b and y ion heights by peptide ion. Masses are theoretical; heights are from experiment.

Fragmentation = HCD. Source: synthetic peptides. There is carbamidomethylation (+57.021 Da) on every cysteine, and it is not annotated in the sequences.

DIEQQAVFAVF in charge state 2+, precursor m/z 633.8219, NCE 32
166.086[100] y1+
784.384[53] b7+
265.155[42] y2+
685.315[42] b6+
931.452[27] b8+
229.118[25] b2+
614.278[14] b5+
1002.489[12] b9+
486.219[9] b4+
358.161[7] b3+
336.192[3] y3+

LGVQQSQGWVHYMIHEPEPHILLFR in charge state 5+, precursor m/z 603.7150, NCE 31
448.279[100] y7++
561.327[43] y9++
548.355[42] y4+
661.440[34] y5+
758.726[27] y18+++
644.670[25] y15+++
1121.647[20] y9+
895.551[18] y7+
171.113[18] b2+
435.271[17] y3+
677.693[15] y16+++
830.423[15] y20+++
694.378[13] y11++
898.460[13] b23+++
399.753[13] y6++
897.972[12] y14++
270.181[11] b3+
398.240[10] b4+
175.119[9] y1+
966.501[8] y15++
816.440[7] y13++
801.412[6] y19+++
526.298[5] b5+
463.254[5] y11+++
598.984[5] y14+++
322.187[5] y2+
625.848[5] y10++
798.498[4] y6+
785.376[4] b20+++
707.339[4] b18+++
1016.035[4] y16++
631.974[4] b16+++
1250.689[3] y10+
610.812[3] b11++
873.109[3] y21+++
739.719[3] y17+++
814.406[3] b14++
692.344[2] b12++
544.629[2] y13+++
374.554[2] y9+++
331.223[2] y5++

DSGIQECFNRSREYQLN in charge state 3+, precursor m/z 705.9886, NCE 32
872.397[100] y13++
957.450[43] y15++
133.061[39] y1+
808.368[35] y12++
935.910[24] b15++
743.846[19] y11++
260.088[15] b3+
203.066[12] b2+
928.939[11] y14++
246.145[9] y2+
992.453[7] b16++
373.172[7] b4+
663.831[5] y10++
790.350[4] b13++
604.262[3] b10++
590.297[3] y9++
909.442[2] y7+
501.230[2] b5+

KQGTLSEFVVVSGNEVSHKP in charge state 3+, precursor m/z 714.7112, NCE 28
990.525[100] b9+
954.464[77] y9+
891.457[77] b8+
1053.532[49] y10+
1089.594[47] b10+
867.432[40] y8+
744.389[36] b7+
495.766[34] b9++
116.071[33] y1+
527.270[32] y10++
576.804[29] y11++
545.301[28] b10++
943.486[27] y18++
1152.601[25] y11+
446.232[22] b8++
477.736[19] y9++
810.410[19] y7+
244.166[19] y2+
1007.516[19] y19++
788.404[15] b15++
567.325[14] y5+
381.224[12] y3+
1014.031[11] b19++
468.257[11] y4+
881.455[10] b17++
696.367[10] y6+
1188.662[10] b11+
594.835[9] b11++
434.220[8] y8++
405.709[7] y7++

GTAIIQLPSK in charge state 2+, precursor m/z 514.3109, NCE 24
685.424[100] y6+
572.340[38] y5+
798.508[32] y7+
343.198[28] b4+
869.545[25] y8+
331.198[24] y3+
444.282[16] y4+
435.276[13] y8++
230.114[11] b3+
159.076[11] b2+
456.282[9] b5+
399.758[7] y7++
697.424[5] b7+
584.340[4] b6+
147.113[2] y1+
234.145[2] y2+
485.800[2] y9++
794.477[1] b8+
881.509[1] b9+

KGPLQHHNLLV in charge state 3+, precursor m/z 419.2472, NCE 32
456.744[100] b8++
513.286[23] b9++
661.378[20] b6+
399.722[17] b7++
118.086[15] y1+
231.170[5] y2+
798.437[5] b7+
912.480[2] b8+
186.124[2] b2+
569.828[1] b10++
524.319[1] b5+
331.193[1] b6++

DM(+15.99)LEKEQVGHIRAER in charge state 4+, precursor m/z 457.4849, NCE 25
522.290[100] y13+++
484.595[24] y12+++
419.736[22] y7++
263.070[17] b2+
469.270[17] y8++
441.581[12] y11+++
597.821[7] y10++
533.299[7] y9++
661.868[6] y11++
376.154[2] b3+
571.302[2] y14+++
391.225[2] y6++
445.700[2] b7++
890.392[1] b7+
313.182[1] y8+++
505.196[1] b4+
175.119[1] y1+
280.160[1] y7+++
398.883[1] y10+++
726.389[1] y12++
762.334[1] b6+
355.869[1] y9+++
322.696[1] y5++
381.671[1] b6++